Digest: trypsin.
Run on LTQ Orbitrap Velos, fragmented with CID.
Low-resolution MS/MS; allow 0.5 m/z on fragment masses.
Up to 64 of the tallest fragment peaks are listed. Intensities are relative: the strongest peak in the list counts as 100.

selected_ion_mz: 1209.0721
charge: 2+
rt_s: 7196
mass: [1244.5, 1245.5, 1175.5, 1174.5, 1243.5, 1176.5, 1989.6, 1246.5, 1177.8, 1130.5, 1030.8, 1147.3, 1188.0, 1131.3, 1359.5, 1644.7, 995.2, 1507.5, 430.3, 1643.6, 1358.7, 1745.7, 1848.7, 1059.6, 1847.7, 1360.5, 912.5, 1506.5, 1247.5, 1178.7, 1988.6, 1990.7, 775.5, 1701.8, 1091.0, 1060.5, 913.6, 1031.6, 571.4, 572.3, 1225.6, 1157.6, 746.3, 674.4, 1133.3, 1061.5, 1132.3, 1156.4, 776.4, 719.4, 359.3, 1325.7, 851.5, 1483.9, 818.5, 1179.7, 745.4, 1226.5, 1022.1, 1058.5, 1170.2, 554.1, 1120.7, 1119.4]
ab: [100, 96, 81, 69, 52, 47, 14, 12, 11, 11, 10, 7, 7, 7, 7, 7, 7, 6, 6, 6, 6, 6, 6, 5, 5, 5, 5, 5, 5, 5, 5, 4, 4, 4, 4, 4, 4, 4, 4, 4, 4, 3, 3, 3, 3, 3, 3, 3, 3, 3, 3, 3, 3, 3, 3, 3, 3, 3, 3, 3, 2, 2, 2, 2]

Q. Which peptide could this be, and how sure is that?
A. {"[+229.1629]-EAPFTHFDPSC[+125.0477]LFPAC[+125.0477]R": "99%"}

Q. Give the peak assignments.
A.
  571.4 y4
  1243.5 y9
  359.3 b1
  430.3 b2
  674.4 b4
  775.5 b5
  912.5 b6
  1174.5 b8
  1225.6 y9-18
  1157.6 b8-17